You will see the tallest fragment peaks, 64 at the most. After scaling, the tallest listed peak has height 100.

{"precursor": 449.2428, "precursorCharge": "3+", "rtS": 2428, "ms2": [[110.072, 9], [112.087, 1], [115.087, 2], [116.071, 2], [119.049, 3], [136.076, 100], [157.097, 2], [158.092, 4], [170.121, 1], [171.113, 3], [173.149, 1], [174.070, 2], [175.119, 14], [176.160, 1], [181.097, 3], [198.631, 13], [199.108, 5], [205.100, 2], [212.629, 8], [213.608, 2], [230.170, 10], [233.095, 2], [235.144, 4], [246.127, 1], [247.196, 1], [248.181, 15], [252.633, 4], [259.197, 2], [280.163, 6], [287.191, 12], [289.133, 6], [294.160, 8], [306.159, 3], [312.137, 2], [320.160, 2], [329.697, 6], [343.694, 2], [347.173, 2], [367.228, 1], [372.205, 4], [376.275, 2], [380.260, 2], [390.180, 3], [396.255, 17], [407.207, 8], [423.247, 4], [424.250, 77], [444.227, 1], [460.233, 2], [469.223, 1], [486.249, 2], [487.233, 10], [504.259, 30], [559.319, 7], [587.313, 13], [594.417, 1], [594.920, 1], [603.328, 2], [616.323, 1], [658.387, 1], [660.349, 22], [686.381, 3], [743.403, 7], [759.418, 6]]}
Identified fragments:
m/z 175.119: y1
m/z 306.159: y2
m/z 407.207: y3
m/z 504.259: y4
m/z 252.633: y4++
m/z 603.328: y5
m/z 660.349: y6
m/z 759.418: y7
m/z 287.191: b1
m/z 424.250: b2
m/z 212.629: b2++
m/z 587.313: b3
m/z 294.160: b3++
m/z 686.381: b4
m/z 343.694: b4++
m/z 743.403: b5
m/z 372.205: b5++
m/z 158.092: y1-NH3
m/z 289.133: y2-NH3
m/z 390.180: y3-NH3
m/z 486.249: y4-H2O
m/z 487.233: y4-NH3
m/z 259.197: a1
m/z 396.255: a2
m/z 559.319: a3
m/z 658.387: a4
m/z 157.097: internal-VG
m/z 171.113: internal-PT-CO
m/z 181.097: internal-PT-H2O
m/z 199.108: internal-PT
m/z 205.100: internal-TM-CO
m/z 233.095: internal-TM
m/z 320.160: internal-YVG
m/z 110.072: imm. H
m/z 112.087: imm. R-NH3
m/z 136.076: imm. Y
m/z 230.170: whole tag
Putative peptide: (+229.16)-GHYVGVPTMR
How sure: 99%
Modified residues: a TMT 6/10/11-plex tag on the N-terminus
Formula: C57[13C]4H97N16[15N]O15S
Theoretical neutral mass: 1344.7175 Da
Precursor mass error: -8.1 ppm
Intensity explained: 83%
Cleavages seen: 9 of 9
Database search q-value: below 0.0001
From protein: Nebulin (NEB, F6U1P4)
Taxon: Equus caballus
Observed mass: 1344.707 Da
Order taken from the database: none

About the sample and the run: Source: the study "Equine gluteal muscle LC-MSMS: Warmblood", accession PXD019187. The sample was sourced from Equus caballus. The study asks which molecular changes drive myofibrillar myopathy (MFM) in Warmblood horses. Gluteus medius biopsies from 5 MFM and 4 control Warmblood horses were profiled by TMT10 quantitative proteomics alongside a separate mRNA-seq dataset. Experimental condition: strain: Warmblood; material: gluteus medius muscle; mixed groups: myofibrillar myopathy and control horses in one TMT10 set; extract: RIPA buffer protein extract, tryptic peptides. Enzyme: trypsin. Acquisition instrument: Q Exactive HF.